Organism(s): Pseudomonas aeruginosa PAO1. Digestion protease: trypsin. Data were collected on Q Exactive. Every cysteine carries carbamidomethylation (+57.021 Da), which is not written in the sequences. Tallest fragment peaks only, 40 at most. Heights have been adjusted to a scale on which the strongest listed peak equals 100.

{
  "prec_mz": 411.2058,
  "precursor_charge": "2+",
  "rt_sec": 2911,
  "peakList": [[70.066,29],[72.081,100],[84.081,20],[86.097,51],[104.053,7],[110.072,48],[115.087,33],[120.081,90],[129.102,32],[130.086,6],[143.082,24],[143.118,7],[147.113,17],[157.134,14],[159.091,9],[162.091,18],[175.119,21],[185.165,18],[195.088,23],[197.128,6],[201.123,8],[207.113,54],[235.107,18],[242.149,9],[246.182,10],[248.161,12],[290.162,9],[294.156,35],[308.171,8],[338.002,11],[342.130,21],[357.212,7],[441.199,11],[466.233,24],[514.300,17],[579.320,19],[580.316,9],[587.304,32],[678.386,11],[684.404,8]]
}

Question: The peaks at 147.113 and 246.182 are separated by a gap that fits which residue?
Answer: A residue mass of 99.068, that of valine (V), matches the observed gap of 99.069.

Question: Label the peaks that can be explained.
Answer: [(147.113, "y1 +K"), (246.182, "y2 +V"), (587.304, "y5 +PDE"), (294.156, "y5^2"), (235.107, "b2 +FS"), (129.102, "y1-H2O"), (130.086, "y1-NH3"), (357.212, "y3-H2O"), (207.113, "a2"), (342.130, "PDE internal"), (441.199, "PDEV internal"), (70.066, "P immonium"), (72.081, "V immonium"), (84.081, "K-NH3 immonium"), (120.081, "F immonium")]

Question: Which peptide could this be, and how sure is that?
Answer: {"FSPDEVK": "95%"}
Apparently also in the isolation window: AAVISMTK, charge 2, m/z 410.73; its peaks: b2 143.082, b3 242.149, y2 248.161, y4 466.233, y5 579.320, y6 678.386